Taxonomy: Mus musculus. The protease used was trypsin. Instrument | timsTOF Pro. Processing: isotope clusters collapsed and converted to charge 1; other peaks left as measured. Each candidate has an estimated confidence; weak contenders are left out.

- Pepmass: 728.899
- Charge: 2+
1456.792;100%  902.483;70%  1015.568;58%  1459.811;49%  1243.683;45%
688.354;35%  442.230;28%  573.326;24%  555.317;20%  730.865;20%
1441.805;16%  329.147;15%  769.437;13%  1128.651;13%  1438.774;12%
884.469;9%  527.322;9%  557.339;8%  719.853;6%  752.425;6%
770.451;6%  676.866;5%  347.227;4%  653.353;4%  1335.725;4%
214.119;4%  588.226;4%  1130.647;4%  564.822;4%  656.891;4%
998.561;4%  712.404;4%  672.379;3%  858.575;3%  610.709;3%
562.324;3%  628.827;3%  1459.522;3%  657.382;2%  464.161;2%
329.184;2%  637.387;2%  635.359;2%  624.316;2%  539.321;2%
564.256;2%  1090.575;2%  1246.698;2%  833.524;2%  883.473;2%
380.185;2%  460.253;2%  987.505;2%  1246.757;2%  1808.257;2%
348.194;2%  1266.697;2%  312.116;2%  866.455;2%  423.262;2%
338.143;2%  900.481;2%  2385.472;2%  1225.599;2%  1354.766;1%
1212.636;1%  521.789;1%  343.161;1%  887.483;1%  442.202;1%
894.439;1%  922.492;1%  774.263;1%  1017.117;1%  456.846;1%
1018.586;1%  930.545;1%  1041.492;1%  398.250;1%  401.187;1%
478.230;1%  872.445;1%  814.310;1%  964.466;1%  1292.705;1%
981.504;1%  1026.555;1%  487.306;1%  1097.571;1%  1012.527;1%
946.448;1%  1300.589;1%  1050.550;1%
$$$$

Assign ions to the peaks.
214.119: b2
312.116: b3-NH3
329.147: b3
347.227: y3
442.230: b4
527.322: a5
555.317: b5
564.822: y9^2
573.326: y5
688.354: y6
752.425: b6-NH3
769.437: b6
866.455: b7-H2O
884.469: b7
902.483: y7
1015.568: y8
1128.651: y9
1243.683: y10
1456.792: precursor

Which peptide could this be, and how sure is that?
* NVDILK(+86.04)DPETVK: 90%